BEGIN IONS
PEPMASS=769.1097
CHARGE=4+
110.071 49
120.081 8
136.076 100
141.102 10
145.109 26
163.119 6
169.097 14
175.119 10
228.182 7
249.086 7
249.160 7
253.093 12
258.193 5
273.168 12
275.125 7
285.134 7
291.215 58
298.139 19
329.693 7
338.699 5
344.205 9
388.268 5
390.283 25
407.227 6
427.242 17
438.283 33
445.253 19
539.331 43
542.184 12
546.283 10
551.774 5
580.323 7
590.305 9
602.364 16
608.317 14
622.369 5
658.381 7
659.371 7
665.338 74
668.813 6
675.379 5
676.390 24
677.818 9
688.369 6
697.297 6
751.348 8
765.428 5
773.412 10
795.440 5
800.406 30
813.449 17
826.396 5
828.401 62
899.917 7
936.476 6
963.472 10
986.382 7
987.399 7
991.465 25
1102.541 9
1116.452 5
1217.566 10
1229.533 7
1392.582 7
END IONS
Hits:
1. [iTRAQ4plex]-QATYGYYLGNPAEFHDSSDHHTFK[iTRAQ4plex] | 0.99
PTMs: an iTRAQ 4-plex tag on the N-terminus and an iTRAQ 4-plex tag on K24
Precursor mass error: -4.8 ppm
Intensity explained: 81%
Backbone bonds with an ion: 17 of 23
From protein: Reticulocalbin-1 (Rcn1, Q05186)
Location: 136-159
Organism: Mus musculus
Neutral mass: 3072.410 Da
Ions assigned: 136.08 [immonium Y]; 665.34 [b5]; 828.40 [b6]; 291.22 [y1]; 110.07 [immonium H]; 539.33 [y3]; 438.28 [y2]; 800.41 [a6]; 145.11 [whole tag]; 991.47 [b7]; 676.39 [y4]; 298.14 [internal PAE]; 445.25 [b3]; 427.24 [b3-H2O]; 813.45 [y5]; 169.10 [internal PA]; 608.32 [b4]; 273.17 [b1]; 253.09 [internal HD]; 963.47 [a7]; 141.10 [internal PA-CO]; 1217.57 [y9]; 1102.54 [y8]; 677.82 [y10²⁺]; 590.31 [b4-H2O]; 344.21 [b2]; 120.08 [immonium F]; 751.35 [y11²⁺]; 658.38 [y4-H2O]; 285.13 [internal FH]; 329.69 [y4-H2O²⁺]; 275.13 [internal HH]; 580.32 [a4]; 899.92 [y14²⁺]; 407.23 [y5²⁺]; 697.30 [internal PAEFHD]; 668.81 [y10-H2O²⁺]; 795.44 [y5-H2O]; 338.70 [y4²⁺]; 551.77 [y8²⁺]

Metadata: The origin of the sample is Mus musculus. The digest was prepared with trypsin. The data come from Q Exactive.